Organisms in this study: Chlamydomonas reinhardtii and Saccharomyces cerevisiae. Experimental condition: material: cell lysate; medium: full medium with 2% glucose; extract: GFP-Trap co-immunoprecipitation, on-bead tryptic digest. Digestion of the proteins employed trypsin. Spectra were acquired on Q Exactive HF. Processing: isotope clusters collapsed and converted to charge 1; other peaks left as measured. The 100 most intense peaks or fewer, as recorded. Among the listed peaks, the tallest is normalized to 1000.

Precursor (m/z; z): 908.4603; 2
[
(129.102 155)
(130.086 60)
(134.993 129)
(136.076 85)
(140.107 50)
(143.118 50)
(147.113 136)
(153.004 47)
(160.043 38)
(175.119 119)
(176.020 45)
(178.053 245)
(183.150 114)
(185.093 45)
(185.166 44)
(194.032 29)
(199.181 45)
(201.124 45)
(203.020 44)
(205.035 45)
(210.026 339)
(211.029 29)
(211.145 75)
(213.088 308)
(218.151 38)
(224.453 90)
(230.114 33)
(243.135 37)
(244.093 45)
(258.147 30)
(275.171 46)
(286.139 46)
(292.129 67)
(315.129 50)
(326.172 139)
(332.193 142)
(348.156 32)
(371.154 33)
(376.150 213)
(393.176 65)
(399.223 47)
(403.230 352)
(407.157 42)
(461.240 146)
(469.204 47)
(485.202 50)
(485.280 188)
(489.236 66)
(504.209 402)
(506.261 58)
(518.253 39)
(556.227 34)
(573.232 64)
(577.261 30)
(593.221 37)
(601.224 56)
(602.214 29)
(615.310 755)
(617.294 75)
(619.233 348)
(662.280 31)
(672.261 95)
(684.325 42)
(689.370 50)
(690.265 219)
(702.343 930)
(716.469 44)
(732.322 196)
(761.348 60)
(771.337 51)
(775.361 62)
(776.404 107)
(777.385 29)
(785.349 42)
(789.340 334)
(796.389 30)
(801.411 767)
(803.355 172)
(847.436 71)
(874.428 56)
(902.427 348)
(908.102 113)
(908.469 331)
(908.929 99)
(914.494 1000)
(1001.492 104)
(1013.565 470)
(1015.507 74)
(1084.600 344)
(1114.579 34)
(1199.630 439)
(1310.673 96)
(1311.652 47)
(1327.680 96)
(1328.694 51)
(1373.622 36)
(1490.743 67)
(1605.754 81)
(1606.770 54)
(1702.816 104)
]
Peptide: IPDYQDAVIVSPDAGGAK, probability 99%
PTMs: none
Bond coverage: 17 of 17
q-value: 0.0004
From protein: Ribose-phosphate pyrophosphokinase 5 (PRS5, Q12265)
Location: 273-290
Precursor neutral mass: 1814.906 Da
Annotated peaks: 147.113: y1 +K, 218.151: y2 +A, 275.171: y3 +G, 332.193: y4 +G, 403.230: y5 +A, 518.253: y6 +D, 615.310: y7 +P, 702.343: y8 +S, 801.411: y9 +V, 914.494: y10 +I, 1013.565: y11 +V, 1084.600: y12 +A, 1199.630: y13 +D, 1327.680: y14 +Q, 1490.743: y15 +Y, 1702.816: y17 +PD, 211.145: b2 +IP, 326.172: b3 +D, 489.236: b4 +Y, 617.294: b5 +Q, 732.322: b6 +D, 803.355: b7 +A, 902.427: b8 +V, 1015.507: b9 +I, 1114.579: b10 +V, 129.102: y1-H2O, 130.086: y1-NH3, 201.124: y2-NH3, 258.147: y3-NH3, 684.325: y8-H2O, 1310.673: y14-NH3, 785.349: b7-H2O, 183.150: a2, 461.240: a4, 775.361: a7, 874.428: a8, 185.093: SP internal, 213.088: PD internal, 244.093: QD internal, 286.139: DAV internal, 292.129: YQ internal, 315.129: QDA internal, 371.154: SPDA internal, 376.150: PDY internal, 399.223: DAVI internal, 407.157: DYQ internal, 469.204: PDAGGA internal, 504.209: PDYQ internal, 619.233: PDYQD internal, 136.076: imm Y, 1328.694: y14 iso1